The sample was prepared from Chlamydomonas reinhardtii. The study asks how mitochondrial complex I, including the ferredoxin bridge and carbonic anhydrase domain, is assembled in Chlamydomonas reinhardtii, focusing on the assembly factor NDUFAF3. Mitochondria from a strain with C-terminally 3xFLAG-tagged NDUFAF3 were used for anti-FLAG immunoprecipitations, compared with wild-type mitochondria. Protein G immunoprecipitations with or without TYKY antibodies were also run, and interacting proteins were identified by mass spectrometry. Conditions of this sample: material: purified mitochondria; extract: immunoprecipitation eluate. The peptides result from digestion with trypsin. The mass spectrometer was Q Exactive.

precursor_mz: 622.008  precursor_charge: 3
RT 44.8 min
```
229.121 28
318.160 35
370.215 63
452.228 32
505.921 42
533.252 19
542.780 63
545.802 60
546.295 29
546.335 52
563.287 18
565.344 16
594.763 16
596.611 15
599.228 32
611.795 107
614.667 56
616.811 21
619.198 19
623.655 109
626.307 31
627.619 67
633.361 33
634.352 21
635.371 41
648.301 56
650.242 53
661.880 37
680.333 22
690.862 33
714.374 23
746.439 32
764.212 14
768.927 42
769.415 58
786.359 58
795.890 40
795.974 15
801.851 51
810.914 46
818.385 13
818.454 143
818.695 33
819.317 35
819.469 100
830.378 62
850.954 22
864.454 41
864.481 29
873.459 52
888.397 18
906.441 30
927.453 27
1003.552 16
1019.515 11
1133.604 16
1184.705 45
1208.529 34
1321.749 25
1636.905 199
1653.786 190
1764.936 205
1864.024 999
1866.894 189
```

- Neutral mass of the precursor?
  1863.002 Da; that is (m/z − 1.00728) times 3.

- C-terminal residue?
  It is lysine (K).

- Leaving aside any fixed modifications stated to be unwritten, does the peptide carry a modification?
  The answer is no.

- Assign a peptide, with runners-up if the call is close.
  - VEVSQHPDIILSNATIK [99%]

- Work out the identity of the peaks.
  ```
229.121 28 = b2
318.160 35 = none
370.215 63 = none
452.228 32 = none
505.921 42 = none
533.252 19 = none
542.780 63 = none
545.802 60 = none
546.295 29 = none
546.335 52 = y5
563.287 18 = none
565.344 16 = none
594.763 16 = none
596.611 15 = none
599.228 32 = none
611.795 107 = none
614.667 56 = none
616.811 21 = none
619.198 19 = none
623.655 109 = none
626.307 31 = none
627.619 67 = none
633.361 33 = y6
634.352 21 = none
635.371 41 = none
648.301 56 = none
650.242 53 = none
661.880 37 = none
680.333 22 = b6
690.862 33 = none
714.374 23 = none
746.439 32 = y7
764.212 14 = none
768.927 42 = y14^2+
769.415 58 = none
786.359 58 = none
795.890 40 = none
795.974 15 = none
801.851 51 = none
810.914 46 = none
818.385 13 = none
818.454 143 = y15^2+
818.695 33 = none
819.317 35 = none
819.469 100 = none
830.378 62 = none
850.954 22 = b16-NH3^2+
864.454 41 = none
864.481 29 = none
873.459 52 = none
888.397 18 = none
906.441 30 = none
927.453 27 = none
1003.552 16 = none
1019.515 11 = none
1133.604 16 = none
1184.705 45 = y11
1208.529 34 = none
1321.749 25 = y12
1636.905 199 = none
1653.786 190 = none
1764.936 205 = y16
1864.024 999 = precursor
1866.894 189 = none
```

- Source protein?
  Uncharacterized protein (CHLRE_06g295450v5, A8IPI7), residues 72 to 88.

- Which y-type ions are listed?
  y5, y6, y7, y11, y12, y14, y15 and y16.

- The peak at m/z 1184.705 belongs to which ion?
  The annotation at m/z 1184.705 is y11, which stands for the last 11 residues (PDIILSNATIK), charge 1+.